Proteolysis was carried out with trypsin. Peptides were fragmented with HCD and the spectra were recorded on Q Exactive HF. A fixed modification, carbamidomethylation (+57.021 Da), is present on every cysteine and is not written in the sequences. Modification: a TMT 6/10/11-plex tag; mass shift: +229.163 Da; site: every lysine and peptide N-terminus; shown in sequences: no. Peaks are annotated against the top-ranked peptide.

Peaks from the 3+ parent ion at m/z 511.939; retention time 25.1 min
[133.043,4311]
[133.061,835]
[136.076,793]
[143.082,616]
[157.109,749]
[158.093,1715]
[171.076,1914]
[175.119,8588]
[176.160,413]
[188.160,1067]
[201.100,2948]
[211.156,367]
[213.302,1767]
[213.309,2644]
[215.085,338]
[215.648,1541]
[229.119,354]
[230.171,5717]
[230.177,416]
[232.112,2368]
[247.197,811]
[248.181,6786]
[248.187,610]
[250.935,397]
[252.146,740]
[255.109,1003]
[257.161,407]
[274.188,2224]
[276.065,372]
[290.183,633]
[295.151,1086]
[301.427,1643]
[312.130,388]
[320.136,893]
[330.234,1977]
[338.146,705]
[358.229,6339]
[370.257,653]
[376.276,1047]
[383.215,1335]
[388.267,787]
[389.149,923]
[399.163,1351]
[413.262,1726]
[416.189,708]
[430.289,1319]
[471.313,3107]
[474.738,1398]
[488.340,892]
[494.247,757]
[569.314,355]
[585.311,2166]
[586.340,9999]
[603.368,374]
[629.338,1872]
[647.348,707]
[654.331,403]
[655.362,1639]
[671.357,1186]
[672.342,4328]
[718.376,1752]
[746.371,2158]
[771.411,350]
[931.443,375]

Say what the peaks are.
175.12 is y1 +R, 274.19 is y2 +V, 430.29 is y3 +R, 215.65 is y3++, 474.74 is y8++, 358.23 is b1 +Q, 471.31 is b2 +L, 586.34 is b3 +D, 746.37 is b4 +C, 157.11 is y1-H2O, 158.09 is y1-NH3, 257.16 is y2-NH3, 413.26 is y3-NH3, 585.31 is y5-NH3, 671.36 is y6-H2O, 672.34 is y6-NH3, 771.41 is y7-NH3, 931.44 is y8-NH3, 569.31 is b3-NH3, 330.23 is a1, 718.38 is a4, 229.12 is internal LD, 276.07 is internal DC, 389.15 is internal LDC, 416.19 is internal SGDR, 133.04 is imm C(cam), 230.17 is whole tag

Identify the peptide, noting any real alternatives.
QLDCVSGDRVR
Confidence: confident, 99%

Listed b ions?
b1, b2, b3 and b4.